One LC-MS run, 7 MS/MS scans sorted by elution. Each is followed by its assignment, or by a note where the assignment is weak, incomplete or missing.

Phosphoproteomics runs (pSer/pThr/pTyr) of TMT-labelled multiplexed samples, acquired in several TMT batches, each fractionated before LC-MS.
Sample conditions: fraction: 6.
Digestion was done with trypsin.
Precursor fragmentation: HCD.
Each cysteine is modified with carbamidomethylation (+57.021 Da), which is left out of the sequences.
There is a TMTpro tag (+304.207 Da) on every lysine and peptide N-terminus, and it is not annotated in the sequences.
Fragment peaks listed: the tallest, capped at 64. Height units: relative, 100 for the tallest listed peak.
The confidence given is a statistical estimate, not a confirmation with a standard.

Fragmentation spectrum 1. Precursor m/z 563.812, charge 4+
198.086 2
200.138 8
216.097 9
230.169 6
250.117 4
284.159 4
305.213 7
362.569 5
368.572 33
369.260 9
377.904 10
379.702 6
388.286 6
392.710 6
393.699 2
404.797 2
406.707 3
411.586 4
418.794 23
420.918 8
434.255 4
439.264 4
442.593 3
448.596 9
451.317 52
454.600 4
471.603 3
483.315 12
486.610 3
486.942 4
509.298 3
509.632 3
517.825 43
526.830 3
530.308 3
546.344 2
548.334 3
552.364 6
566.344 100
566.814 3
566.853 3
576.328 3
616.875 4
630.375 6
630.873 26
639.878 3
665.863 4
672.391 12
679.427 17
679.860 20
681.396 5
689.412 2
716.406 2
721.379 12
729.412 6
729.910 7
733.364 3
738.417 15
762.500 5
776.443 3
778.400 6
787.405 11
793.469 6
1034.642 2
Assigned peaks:
198.086  int(TN-18)
216.097  int(TN)
305.213  tag ion
369.260  b1(2+)
418.794  b2(2+)
451.317  y1
483.315  b3(2+)
517.825  b4-98(2+)
548.334  y2-18
566.344  y2
566.814  b4(2+)
630.873  b6-98(2+)
679.427  y3
679.860  b6(2+)
681.396  b7-98(2+)
721.379  b7-18(2+)
738.417  b8-98(2+)
776.443  y4-17
778.400  b8-18(2+)
787.405  b8(2+)
793.469  y4
1034.642  b4-98
Assignment: KVES(ph)PETNIDK
Match confidence: almost certain, 99%

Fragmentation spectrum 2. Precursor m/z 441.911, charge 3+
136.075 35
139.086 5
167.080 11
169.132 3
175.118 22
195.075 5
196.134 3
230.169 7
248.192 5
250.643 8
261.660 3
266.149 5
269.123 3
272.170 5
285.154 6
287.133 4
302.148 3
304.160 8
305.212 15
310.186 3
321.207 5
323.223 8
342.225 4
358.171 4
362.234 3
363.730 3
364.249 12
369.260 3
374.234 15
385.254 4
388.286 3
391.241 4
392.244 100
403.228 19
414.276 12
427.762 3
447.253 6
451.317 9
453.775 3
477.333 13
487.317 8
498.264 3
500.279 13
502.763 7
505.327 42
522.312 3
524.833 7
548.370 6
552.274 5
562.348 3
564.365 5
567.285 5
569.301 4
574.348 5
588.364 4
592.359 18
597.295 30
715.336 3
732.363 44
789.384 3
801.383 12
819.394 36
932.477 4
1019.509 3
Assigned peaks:
136.075  immonium Y
139.086  int(S(-h2o)P-28)
167.080  int(S(-h2o)P)
175.118  y1
250.643  y4(2+)
266.149  int(S(-h2o)PV)
285.154  y5(2+)
287.133  y2-17
304.160  y2
305.212  tag ion
358.171  y6-17(2+)
364.249  a1
392.244  b1
403.228  y3
477.333  a2
487.317  b2-18
500.279  y4
505.327  b2
552.274  y5-17
564.365  a3
569.301  y5
574.348  b3-18
592.359  b3
715.336  y6-17
732.363  y6
801.383  y7-18
819.394  y7
932.477  y8
Assignment: SLSYS(-h2o)PVER
Match confidence: highly likely, 90%

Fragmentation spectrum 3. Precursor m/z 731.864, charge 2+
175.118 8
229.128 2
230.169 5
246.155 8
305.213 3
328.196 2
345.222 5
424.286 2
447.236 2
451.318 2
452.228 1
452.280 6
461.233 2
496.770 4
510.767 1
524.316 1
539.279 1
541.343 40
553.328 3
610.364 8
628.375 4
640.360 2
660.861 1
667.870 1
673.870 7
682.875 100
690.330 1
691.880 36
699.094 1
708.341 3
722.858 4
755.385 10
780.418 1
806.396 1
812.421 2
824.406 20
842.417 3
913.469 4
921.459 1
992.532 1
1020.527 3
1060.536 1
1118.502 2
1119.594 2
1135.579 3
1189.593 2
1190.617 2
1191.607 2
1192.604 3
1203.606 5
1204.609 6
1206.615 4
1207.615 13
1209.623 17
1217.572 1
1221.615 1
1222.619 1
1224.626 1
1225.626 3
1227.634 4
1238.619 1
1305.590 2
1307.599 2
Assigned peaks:
175.118  y1
229.128  y2-17
246.155  y2
305.213  tag ion
328.196  y3-17
345.222  y3
424.286  a1
452.280  b1
524.316  y5-17
541.343  y5
553.328  b2
610.364  y6-98
640.360  b3
682.875  precursor-98(2+)
690.330  y6-18
708.341  y6
722.858  precursor-18(2+)
755.385  b4
812.421  y8-98
824.406  b5-98
913.469  y9-98
921.459  b6-98
1020.527  b7-98
1118.502  b7
1119.594  b8-98
1217.572  b8
Assignment: FTSDS(ph)PVVAR
Match confidence: almost certain, 99%

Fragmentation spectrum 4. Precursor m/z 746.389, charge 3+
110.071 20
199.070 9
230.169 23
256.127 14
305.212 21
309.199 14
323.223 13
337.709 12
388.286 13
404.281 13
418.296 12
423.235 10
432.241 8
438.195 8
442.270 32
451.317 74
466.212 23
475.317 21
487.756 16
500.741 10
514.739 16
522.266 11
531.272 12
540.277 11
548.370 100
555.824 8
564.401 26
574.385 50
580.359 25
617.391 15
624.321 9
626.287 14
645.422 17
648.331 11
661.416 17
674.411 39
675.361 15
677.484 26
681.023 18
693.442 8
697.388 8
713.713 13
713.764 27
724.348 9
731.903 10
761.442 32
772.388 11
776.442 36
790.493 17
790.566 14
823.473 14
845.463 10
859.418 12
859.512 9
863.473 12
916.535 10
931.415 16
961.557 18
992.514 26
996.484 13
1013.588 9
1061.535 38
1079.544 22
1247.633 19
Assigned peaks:
305.212  tag ion
309.199  y3-98(2+)
337.709  y4-98(2+)
404.281  b1
451.317  y1
475.317  b2
548.370  y2
574.385  b3
617.391  y3-98
661.416  b4
674.411  y4-98
761.442  y5-98
772.388  y4
776.442  b5
845.463  b6-18
859.418  y5
863.473  b6
961.557  y7-98
992.514  b7
1061.535  b8-18
1079.544  b8
1247.633  b10-18
Assignment: VAVSDSESVSLSGS(ph)PK
Match confidence: almost certain, 99%

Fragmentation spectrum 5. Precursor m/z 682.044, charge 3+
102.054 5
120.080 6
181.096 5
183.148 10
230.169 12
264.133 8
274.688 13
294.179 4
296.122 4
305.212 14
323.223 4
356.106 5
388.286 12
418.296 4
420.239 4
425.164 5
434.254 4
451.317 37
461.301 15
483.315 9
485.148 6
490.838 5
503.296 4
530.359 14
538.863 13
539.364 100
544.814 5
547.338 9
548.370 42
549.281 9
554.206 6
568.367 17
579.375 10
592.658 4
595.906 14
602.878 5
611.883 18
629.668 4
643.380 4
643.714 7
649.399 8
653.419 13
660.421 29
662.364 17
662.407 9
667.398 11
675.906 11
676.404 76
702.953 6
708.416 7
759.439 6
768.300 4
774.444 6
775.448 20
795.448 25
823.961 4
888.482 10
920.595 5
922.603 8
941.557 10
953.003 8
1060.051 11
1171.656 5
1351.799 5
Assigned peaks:
102.054  immonium E
305.212  tag ion
434.254  b1
451.317  y1
503.296  y6(2+)
544.814  y7-98(2+)
547.338  b2
579.375  y2
660.421  b3
708.416  y3
795.448  y4
941.557  b6-98
Assignment: EILPTT(ph)PISEQK
Match confidence: highly likely, 95%
Lower-ranked matches: EILPT(ph)TPISEQK - less likely, 5%

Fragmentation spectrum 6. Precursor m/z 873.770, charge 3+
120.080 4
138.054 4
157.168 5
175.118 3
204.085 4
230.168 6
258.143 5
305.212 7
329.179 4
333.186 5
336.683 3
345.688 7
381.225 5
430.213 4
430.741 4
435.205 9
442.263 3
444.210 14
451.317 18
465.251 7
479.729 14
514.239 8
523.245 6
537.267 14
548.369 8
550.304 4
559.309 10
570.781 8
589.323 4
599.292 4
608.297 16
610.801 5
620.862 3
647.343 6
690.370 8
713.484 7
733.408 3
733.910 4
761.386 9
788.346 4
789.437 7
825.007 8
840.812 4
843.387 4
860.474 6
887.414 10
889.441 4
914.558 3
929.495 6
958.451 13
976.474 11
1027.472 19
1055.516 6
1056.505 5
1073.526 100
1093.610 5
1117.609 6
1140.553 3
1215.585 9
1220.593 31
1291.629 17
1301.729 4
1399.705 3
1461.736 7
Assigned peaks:
120.080  immonium F
175.118  y1
258.143  int(VAS)
305.212  tag ion
329.179  int(ASLG)
333.186  y3
537.267  y11(2+)
589.323  b3-98
610.801  y12(2+)
647.343  y7
690.370  b4-98
761.386  y8
788.346  b4
789.437  b5-98
860.474  b6-98
887.414  b5
889.441  y9
958.451  b6
976.474  y10
1027.472  b7-18
1055.516  y11-18
1056.505  y11-17
1073.526  y11
1117.609  b9-98
1140.553  b8-18
1215.585  b9
1220.593  y12
1291.629  y13
1301.729  b11-98
1399.705  b11
1461.736  y15
Assignment: SQS(ph)TVASLGLAFPSQNGSAVASR
Match confidence: about even, 50%
Lower-ranked matches: S(ph)QSTVASLGLAFPSQNGSAVASR - about even, 40%; SQST(ph)VASLGLAFPSQNGSAVASR - less likely, 5%

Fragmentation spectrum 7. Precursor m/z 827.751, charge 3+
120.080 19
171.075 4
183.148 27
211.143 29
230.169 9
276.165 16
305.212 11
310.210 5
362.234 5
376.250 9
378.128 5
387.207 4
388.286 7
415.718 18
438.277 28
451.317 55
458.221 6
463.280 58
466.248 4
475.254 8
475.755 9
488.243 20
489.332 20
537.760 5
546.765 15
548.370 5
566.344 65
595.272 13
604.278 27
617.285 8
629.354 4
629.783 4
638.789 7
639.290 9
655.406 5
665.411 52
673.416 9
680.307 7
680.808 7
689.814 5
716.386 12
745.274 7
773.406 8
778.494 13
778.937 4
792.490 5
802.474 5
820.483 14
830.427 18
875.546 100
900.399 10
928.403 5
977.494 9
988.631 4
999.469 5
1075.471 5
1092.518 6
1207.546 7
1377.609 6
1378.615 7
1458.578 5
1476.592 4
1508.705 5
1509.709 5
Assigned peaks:
120.080  immonium F
183.148  int(LP-28)
211.143  int(LP)
305.212  tag ion
310.210  int(PLV)
362.234  b1
378.128  int(FDD)
438.277  y5(2+)
451.317  y1
463.280  b2
566.344  y2
629.354  b4-98
665.411  y3
716.386  b5-98
773.406  b6-98
778.494  y4
830.427  b7-98
875.546  y5
928.403  b7
977.494  b8-98
988.631  y6
1075.471  b8
1092.518  b9-98
1207.546  b10-98
1508.705  b13-98
1509.709  b13-98 isotope
Assignment: GTPS(ph)SGGFDDSTLPLVDK
Match confidence: about even, 60%
Lower-ranked matches: GTPSS(ph)GGFDDSTLPLVDK - less likely, 35%